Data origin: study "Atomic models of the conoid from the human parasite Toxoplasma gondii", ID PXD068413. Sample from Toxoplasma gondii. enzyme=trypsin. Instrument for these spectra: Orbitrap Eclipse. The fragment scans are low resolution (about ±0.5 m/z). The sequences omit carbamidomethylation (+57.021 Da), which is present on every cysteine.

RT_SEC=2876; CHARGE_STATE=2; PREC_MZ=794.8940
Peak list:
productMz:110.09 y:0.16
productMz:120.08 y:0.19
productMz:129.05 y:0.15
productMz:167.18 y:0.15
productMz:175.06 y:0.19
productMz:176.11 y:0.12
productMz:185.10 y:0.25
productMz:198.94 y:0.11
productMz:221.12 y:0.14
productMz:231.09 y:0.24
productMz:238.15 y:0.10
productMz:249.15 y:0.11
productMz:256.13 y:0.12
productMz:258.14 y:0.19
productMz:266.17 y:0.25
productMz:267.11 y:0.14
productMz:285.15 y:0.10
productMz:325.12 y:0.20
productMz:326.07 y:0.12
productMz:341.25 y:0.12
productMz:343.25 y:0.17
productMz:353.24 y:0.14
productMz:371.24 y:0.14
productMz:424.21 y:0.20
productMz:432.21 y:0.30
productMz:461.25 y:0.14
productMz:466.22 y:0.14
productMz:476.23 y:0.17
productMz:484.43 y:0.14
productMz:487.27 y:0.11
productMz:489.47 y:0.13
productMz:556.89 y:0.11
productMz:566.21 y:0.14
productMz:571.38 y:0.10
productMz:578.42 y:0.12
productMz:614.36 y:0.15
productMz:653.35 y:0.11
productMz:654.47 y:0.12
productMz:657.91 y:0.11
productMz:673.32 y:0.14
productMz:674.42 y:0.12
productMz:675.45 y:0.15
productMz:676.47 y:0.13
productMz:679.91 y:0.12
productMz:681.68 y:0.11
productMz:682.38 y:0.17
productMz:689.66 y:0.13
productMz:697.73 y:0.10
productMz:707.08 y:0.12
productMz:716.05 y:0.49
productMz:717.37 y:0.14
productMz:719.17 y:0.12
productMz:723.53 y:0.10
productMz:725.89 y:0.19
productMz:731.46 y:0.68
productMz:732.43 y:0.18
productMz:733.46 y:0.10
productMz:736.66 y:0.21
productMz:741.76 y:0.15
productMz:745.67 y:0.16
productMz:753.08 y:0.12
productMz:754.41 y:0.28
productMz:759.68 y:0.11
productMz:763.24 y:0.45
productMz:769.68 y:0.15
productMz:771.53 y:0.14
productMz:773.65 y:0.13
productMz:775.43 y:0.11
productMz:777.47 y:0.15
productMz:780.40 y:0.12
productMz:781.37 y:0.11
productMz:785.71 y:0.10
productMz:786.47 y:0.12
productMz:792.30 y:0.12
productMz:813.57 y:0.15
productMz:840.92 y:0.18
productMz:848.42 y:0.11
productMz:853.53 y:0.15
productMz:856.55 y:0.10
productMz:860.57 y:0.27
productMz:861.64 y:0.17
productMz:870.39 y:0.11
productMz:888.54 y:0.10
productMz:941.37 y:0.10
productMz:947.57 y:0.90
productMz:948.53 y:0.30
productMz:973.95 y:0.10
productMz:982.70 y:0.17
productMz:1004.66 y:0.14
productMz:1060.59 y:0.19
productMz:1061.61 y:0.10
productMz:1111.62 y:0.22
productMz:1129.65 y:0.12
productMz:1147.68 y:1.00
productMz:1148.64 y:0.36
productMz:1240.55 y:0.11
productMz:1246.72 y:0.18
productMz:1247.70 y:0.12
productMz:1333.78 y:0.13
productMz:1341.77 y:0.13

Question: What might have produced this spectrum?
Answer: {"ASPSVSLSEPSDGLSR": 0.99}

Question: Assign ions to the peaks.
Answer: y1 175.06 | b3-H2O 238.15 | b3 256.13 | b4 343.25 | b5-H2O 424.21 | y4 432.21 | y14²⁺ 716.05 | y7 731.46 | y7 iso1 732.43 | y15²⁺ 759.68 | y8 860.57 | y8 iso1 861.64 | y9 947.57 | y9 iso1 948.53 | y10 1060.59 | y10 iso1 1061.61 | y11-H2O or a12 1129.65 | y11 1147.68 | y11 iso1 1148.64 | y12 1246.72 | y12 iso1 1247.70 | y13 1333.78

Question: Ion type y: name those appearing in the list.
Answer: y1, y4, y7, y8, y9, y10, y11, y12, y13, y14 and y15.

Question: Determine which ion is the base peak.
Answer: The annotation at m/z 1147.68 is y11, which stands for the last 11 residues (SLSEPSDGLSR), charge 1+.

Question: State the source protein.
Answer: Uncharacterized protein (TGME49_254300, S8FDG7), residues 1077 to 1092.